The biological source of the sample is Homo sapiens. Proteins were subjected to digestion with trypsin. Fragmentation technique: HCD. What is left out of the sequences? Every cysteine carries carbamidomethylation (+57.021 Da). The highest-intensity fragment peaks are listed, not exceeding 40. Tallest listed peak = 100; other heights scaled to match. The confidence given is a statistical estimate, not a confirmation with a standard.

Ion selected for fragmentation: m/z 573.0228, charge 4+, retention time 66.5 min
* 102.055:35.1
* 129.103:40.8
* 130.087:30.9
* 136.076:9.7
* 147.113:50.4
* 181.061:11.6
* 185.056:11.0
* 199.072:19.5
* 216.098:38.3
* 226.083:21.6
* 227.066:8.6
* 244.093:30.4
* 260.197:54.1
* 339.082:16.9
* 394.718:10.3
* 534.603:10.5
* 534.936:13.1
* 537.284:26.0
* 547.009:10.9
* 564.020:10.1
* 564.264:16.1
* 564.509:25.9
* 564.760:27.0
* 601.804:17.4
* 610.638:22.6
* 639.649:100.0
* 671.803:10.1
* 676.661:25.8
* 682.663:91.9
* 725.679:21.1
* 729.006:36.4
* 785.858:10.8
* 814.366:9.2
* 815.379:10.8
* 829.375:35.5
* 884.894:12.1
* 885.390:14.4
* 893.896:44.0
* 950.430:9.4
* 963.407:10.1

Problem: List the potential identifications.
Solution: NEESLDRNEEGLDRNEEIK
Conf.: very strong, 99%

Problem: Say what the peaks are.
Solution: imm(E) 102.055 | y(1)-H2O 129.103 | y(1)-NH3 130.087 | y(1) 147.113 | a(2) 216.098 | b(2)-H2O 226.083 | b(2)-NH3 227.066 | b(2) 244.093 | y(2) 260.197 | y(6)^2 394.718 | y(13)^3 534.603 | y(13)^3+i 534.936 | y(9)^2 537.284 | y(10)^2 601.804 | y(15)^3 610.638 | y(16)^3 639.649 | y(17)^3 682.663 | y(18)^3 725.679 | b(14)^2 829.375